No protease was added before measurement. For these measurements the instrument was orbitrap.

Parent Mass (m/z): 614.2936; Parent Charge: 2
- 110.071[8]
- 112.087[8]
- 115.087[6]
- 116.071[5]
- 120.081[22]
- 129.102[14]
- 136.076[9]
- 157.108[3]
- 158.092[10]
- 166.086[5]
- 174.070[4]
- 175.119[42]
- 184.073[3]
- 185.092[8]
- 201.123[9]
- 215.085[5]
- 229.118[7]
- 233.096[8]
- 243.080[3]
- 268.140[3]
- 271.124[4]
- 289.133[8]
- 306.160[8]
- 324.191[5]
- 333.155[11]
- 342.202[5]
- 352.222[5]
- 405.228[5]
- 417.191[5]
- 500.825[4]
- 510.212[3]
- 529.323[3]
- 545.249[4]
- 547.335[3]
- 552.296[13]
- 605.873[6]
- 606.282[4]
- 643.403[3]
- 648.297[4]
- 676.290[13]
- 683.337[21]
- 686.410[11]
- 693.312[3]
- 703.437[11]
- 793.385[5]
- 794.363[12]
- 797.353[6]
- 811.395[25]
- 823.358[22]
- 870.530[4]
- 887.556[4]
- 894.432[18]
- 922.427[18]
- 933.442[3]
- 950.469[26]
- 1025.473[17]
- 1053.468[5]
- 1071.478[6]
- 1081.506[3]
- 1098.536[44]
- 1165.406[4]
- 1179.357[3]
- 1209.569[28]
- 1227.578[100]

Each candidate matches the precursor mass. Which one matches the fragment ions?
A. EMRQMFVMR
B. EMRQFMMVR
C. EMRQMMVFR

Choice A, EMRQMFVMR. b and y ions matched to peaks: 13 for A, 9 for B and 9 for C.

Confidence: 0.99
Matched peaks: 112.09 immonium R-NH3; 120.08 immonium F; 157.11 y1-H2O; 158.09 y1-NH3; 175.12 y1; 233.10 a2; 243.08 b2-H2O; 268.14 y4-NH3^2; 289.13 y2-NH3; 306.16 y2; 405.23 y3; 417.19 b3; 545.25 b4; 552.30 y4; 648.30 a5; 676.29 b5; 683.34 y5; 794.36 y6-NH3; 811.40 y6; 823.36 b6; 894.43 a7; 922.43 b7; 950.47 y7-NH3; 1025.47 a8; 1053.47 b8; 1081.51 y8-NH3; 1098.54 y8; 1227.58 precursor